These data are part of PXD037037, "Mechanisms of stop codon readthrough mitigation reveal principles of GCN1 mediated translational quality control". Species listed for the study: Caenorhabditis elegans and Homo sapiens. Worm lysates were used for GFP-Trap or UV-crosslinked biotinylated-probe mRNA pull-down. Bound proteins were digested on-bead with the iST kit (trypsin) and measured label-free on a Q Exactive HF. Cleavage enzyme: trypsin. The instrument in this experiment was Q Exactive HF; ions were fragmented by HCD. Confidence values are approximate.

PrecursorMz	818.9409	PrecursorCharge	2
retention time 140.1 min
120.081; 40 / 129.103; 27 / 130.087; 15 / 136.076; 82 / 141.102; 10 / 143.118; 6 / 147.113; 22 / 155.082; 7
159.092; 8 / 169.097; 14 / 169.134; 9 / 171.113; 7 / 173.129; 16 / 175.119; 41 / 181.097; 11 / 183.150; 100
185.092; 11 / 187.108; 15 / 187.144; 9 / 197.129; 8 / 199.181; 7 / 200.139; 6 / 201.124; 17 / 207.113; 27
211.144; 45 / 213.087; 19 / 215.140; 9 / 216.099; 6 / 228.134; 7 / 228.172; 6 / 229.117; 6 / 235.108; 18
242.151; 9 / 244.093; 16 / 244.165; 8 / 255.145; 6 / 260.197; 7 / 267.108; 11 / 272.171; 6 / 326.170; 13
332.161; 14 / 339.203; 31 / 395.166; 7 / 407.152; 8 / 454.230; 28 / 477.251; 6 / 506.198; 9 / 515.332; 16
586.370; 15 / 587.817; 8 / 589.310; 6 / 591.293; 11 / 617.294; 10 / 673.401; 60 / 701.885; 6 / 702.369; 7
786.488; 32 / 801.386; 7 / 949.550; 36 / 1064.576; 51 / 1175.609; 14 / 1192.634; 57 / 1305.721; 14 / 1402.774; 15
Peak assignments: int PI-CO 183.150; imm. Y 136.076; y7 673.401; y11 1192.634; y10 1064.576; int PI 211.144; y1 175.119; y9 949.550; y8 786.488; int PIQ 339.203; int PIQD 454.230; a2 207.113; b2 235.108; int IS 201.124; int QD 244.093; y5 515.332; int IS-CO 173.129; y13 1402.774; y6 586.370; y11-NH3 1175.609; y12 1305.721; b3 332.161; int PIQDY 617.294; int IQ 242.151; y11-H2O++ 587.817; y13++ 701.885; int SAG 216.099
Suggested sequence: AYPIQDYISAGAIVR - 99%
Elemental formula: C75H117N19O22 | Calculated monoisotopic mass: 1635.8621 Da | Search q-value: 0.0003 | Protein: Saccharopine dehydrogenase (aass-1, U4PFH6) | Protein positions: 72-86 | Observed mass: 1635.867 Da | Residues whose order the peaks leave open: A1-Y2, G11-V14